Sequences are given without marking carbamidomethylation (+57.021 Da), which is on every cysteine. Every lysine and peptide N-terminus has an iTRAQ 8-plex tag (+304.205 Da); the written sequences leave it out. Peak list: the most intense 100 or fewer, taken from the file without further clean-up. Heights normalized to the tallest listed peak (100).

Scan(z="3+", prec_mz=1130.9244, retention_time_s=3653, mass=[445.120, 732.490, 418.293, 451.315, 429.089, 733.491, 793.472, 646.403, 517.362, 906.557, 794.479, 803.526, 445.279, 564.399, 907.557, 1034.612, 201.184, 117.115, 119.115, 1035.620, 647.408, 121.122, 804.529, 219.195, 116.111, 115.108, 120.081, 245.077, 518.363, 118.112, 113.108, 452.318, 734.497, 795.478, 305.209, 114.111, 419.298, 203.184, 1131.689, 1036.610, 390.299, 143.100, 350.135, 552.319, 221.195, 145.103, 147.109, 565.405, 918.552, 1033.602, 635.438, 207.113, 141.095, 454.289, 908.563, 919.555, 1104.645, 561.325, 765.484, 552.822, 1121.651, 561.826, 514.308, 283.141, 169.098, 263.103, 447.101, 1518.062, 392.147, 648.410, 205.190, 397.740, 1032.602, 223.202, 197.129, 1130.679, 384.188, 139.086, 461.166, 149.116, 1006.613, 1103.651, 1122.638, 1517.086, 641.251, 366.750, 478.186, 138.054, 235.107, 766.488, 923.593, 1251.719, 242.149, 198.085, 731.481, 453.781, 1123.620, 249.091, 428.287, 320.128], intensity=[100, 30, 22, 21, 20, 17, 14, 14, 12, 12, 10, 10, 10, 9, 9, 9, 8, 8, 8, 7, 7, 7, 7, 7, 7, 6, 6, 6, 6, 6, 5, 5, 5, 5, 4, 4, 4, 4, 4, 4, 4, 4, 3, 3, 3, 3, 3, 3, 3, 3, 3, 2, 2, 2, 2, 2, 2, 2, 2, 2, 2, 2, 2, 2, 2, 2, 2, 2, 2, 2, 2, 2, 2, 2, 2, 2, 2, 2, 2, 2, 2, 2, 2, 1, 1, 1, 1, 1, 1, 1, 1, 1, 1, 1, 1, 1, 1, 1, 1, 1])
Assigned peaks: 451.315: y1; 564.399: y2; 635.438: y3; 732.490: y4; 366.750: y4++; 803.526: y5; 918.552: y6; 418.293: b1; 517.362: b2; 646.403: b3; 793.472: b4; 906.557: b5; 1034.612: b6; 1121.651: b7; 1103.651: b7-H2O; 390.299: a1; 765.484: a4; 1006.613: a6; 169.098: int. AP; 207.113: int. SF-CO; 235.107: int. SF; 242.149: int. LQ; 245.077: int. DE; 263.103: int. FD; 350.135: int. SFD; 392.147: int. FDE; 478.186: int. QSFD; 305.209: tag ion; 113.108: reporter ion; 114.111: reporter ion; 115.108: reporter ion; 116.111: reporter ion; 117.115: reporter ion; 118.112: reporter ion; 119.115: reporter ion; 121.122: reporter ion; 419.298: b1 isotope; 452.318: y1 isotope; 518.363: b2 isotope; 565.405: y2 isotope; 647.408: b3 isotope; 648.410: b3 2nd isotope; 733.491: y4 isotope; 734.497: y4 2nd isotope; 766.488: a4 isotope; 794.479: b4 isotope; 795.478: b4 2nd isotope; 804.529: y5 isotope; 907.557: b5 isotope; 908.563: b5 2nd isotope; 919.555: y6 isotope; 1035.620: b6 isotope; 1036.610: b6 2nd isotope; 1122.638: b7 isotope
Match: IVEFLQSFDEITAMTGDGVN[Deamidated]DAPALK
Est. probability: 0.60
Could also be: IVEFLQSFDEITAMTGDGVNDAPALK isolated at M+1 - 0.30
A deamidated peptide is hard to tell from a heavier isotope of the unmodified one.
Measured neutral mass: 3389.751 Da

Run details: The specimen is from Rattus rattus. Experimental condition: material: INS-1E insulinoma cells; strain: INS-1E. The digesting enzyme was trypsin. The spectra come from LTQ Orbitrap Velos, and fragmentation was by HCD.